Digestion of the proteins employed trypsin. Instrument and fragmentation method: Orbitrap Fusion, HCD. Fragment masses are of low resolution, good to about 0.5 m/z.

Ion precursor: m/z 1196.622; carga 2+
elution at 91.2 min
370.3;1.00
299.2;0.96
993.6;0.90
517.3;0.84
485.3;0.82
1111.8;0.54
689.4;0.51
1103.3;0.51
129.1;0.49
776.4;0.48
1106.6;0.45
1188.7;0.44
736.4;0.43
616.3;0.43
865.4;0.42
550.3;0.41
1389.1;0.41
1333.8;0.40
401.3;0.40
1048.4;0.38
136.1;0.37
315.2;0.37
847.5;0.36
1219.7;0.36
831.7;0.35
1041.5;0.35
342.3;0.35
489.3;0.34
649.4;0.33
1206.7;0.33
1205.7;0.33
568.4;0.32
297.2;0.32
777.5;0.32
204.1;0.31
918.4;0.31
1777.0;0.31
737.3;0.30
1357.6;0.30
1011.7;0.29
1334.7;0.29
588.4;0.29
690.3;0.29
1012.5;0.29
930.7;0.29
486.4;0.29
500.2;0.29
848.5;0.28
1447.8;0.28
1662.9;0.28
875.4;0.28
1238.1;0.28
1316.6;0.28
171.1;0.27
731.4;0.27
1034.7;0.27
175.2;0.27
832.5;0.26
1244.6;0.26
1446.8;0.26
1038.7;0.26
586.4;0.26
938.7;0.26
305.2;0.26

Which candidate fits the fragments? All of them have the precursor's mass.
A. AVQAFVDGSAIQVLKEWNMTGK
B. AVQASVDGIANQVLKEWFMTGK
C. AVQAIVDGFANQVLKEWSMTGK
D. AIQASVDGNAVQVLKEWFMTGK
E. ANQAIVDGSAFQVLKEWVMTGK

AVQAFVDGSAIQVLKEWNMTGK (A).

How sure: very high
Fragment matches: 129.1 y1-H2O, 171.1 b2, 204.1 y2, 299.2 b3, 305.2 y3, 342.3 a4, 370.3 b4, 489.3 a5, 500.2 b5-NH3, 517.3 b5, 550.3 y5, 588.4 a6, 616.3 b6, 731.4 b7, 736.4 y6, 831.7 y15^2, 865.4 y7, 875.4 b9, 938.7 y17^2, 993.6 y8, 1038.7 y19-H2O^2, 1106.6 y9, 1111.8 y20^2, 1205.7 y10, 1316.6 y11-NH3, 1333.8 y11, 1334.7 y11 13C, 1446.8 y12, 1447.8 y12 13C, 1777.0 y16